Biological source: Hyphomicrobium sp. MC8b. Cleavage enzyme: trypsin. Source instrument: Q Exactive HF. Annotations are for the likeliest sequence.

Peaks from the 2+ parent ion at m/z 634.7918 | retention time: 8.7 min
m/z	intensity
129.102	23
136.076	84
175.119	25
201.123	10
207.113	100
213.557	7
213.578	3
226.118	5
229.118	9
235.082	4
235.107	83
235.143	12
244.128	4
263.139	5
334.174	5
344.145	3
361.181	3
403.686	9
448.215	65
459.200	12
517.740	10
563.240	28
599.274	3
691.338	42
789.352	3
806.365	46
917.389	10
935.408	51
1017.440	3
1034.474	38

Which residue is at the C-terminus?
Arginine, symbol R.

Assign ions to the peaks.
175.119: y1
361.181: y3
448.215: y4
563.240: y5
691.338: y6
806.365: y7
403.686: y7++
935.408: y8
1034.474: y9
517.740: y9++
599.274: y10++
235.107: b2
334.174: b3
917.389: y8-H2O
459.200: y8-H2O++
1017.440: y9-NH3
207.113: a2
201.123: internal-VE-CO
229.118: internal-VE
235.143: internal-YV-CO
244.128: internal-DK
263.139: internal-YV
344.145: internal-VED
136.076: immonium Y

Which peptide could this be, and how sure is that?
AYVEDKDSGER (99%)

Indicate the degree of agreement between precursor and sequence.
m/z (calc) = 634.7913; error = +0.8 ppm.

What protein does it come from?
Large ribosomal subunit protein bL32 (rpmF, A0A1I7NQ14, Hyphomicrobium facile), residues 26 to 36 (shared; other genes: 1).

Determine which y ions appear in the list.
y1, y3, y4, y5, y6, y7, y8, y9 and y10.

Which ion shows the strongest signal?
You are looking at a2 at m/z 207.113, which corresponds to the first 2 residues (AY), charge 1+, minus CO.